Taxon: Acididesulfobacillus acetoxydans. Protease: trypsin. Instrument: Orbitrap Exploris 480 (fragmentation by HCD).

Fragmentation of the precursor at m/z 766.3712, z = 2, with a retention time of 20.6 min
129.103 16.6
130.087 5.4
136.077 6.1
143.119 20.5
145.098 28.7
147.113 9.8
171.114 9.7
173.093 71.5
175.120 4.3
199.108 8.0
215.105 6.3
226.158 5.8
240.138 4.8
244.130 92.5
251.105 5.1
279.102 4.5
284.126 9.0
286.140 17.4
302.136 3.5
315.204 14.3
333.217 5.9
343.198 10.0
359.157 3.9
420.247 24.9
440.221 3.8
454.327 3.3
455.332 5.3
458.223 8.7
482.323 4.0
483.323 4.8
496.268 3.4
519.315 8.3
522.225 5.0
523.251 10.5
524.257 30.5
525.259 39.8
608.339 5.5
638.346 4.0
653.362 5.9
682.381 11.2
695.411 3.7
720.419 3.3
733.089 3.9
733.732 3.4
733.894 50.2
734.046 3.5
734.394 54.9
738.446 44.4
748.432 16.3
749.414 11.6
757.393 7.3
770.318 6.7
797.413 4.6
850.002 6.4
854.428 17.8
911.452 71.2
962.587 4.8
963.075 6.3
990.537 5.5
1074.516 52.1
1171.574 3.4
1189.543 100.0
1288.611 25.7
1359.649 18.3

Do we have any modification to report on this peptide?
No, there is none to report.

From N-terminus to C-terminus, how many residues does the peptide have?
15 residues.

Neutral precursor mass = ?
Neutral mass: 1530.728 Da; formula: (m/z − 1.00728) × 2.

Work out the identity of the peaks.
y1 +K = 147.113; y3 +SV = 333.217; y4 +S = 420.247; y5 +V = 519.315; y6 +Y = 682.381; y7 +D = 797.413; y8 +G = 854.428; y9 +G = 911.452; y10 +Y = 1074.516; y11 +D = 1189.543; y12 +V = 1288.611; y13 +A = 1359.649; b2 +TA = 173.093; b3 +A = 244.130; b4 +V = 343.198; b5 +D = 458.223; y1-H2O = 129.103; y1-NH3 = 130.087; y3-H2O = 315.204; b5-H2O = 440.221; a2 = 145.098; internal AV-CO = 143.119; internal AV = 171.114; internal VD = 215.105; internal AVD = 286.140; imm(Y) = 136.077

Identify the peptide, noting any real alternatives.
TAAVDYGGDYVSSVK
Confidence: 0.99

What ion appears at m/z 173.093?
m/z 173.093 is b2: the first 2 residues (TA), charge 1+.

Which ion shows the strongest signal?
The peak at m/z 1189.543 is assigned to y11, which represents the last 11 residues (DYGGDYVSSVK), charge 1+.

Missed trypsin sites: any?
None.

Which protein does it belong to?
Hut operon positive regulatory protein (DEACI_2584, A0A8S0W3V9), residues 38 to 52.